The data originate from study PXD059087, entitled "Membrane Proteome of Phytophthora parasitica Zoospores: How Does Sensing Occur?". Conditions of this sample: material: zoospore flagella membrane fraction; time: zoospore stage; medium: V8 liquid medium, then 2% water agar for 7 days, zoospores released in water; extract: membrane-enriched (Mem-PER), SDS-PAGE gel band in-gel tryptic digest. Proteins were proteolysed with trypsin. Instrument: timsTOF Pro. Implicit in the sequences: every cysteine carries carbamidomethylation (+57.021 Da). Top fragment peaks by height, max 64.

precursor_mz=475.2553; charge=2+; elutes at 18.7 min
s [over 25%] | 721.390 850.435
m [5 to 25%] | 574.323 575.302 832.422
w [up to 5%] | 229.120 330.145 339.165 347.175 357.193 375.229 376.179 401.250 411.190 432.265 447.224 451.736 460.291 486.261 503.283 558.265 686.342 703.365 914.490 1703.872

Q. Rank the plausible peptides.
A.
#1 VEFAQLDK (99%)

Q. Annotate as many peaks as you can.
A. 229.120: b2 | 347.175: FAQ internal | 375.229: y3 | 447.224: b4 | 486.261: y4-NH3 | 503.283: y4 | 558.265: b5-NH3 | 574.323: y5 | 721.390: y6 | 832.422: y7-H2O | 850.435: y7

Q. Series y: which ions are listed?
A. y3, y4, y5, y6 and y7.

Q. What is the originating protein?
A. Lipid-binding serum glycoprotein N-terminal domain-containing protein (L914_04475, W2HC04), residues 130 to 137; it is shared, with other genes numbering 1.

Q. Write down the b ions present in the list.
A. b2 and b4.